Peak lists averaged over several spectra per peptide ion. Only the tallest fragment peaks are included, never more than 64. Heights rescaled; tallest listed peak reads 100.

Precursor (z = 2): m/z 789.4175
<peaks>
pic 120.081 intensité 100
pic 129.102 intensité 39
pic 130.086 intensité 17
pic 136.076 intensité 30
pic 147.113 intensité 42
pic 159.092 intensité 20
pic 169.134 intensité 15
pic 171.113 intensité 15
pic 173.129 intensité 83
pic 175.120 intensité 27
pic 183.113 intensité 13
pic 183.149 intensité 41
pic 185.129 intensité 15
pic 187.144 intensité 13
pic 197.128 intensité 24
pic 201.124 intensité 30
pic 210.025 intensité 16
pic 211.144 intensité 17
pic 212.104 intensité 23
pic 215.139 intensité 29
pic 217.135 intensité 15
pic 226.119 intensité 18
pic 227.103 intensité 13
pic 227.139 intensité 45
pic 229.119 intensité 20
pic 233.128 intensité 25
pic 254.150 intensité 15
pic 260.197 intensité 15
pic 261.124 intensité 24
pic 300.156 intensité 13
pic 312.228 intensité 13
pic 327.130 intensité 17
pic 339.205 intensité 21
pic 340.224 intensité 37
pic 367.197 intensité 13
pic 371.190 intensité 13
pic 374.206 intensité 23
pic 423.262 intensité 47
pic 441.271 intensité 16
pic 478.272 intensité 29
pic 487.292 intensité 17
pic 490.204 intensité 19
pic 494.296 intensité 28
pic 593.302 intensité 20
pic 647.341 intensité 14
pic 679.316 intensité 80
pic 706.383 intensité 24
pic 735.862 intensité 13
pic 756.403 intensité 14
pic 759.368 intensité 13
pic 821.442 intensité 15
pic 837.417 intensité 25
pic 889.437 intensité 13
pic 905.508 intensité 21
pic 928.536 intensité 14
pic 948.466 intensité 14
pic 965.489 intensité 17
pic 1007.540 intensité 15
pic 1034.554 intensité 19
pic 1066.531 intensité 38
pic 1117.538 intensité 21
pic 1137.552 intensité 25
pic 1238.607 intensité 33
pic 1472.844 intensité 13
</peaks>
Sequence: [+27.9949]-VVITATQMLDSMIK - 99%
Mods: formylation on the N-terminus | Calculated monoisotopic mass: 1576.8205 Da | Intensity explained: 35% | Source protein: Pyruvate kinase I (pykF, P0AD61) | Species: Escherichia coli | Order not fixed by the main ion series: V1-V2, S11-M12
Ion assignments:
  129.102 y1-H2O
  130.086 y1-NH3
  147.113 y1
  227.139 b2
  260.197 y2
  312.228 a3
  340.224 b3
  374.206 y3-NH3
  423.262 b4-H2O
  441.271 b4
  478.272 y4
  494.296 b5-H2O
  593.302 y5
  706.383 y6
  837.417 y7
  948.466 y8-NH3
  965.489 y8
  1066.531 y9
  1137.552 y10
  1238.607 y11

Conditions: Material from Escherichia coli was analysed. For these spectra the fragmentation method was HCD.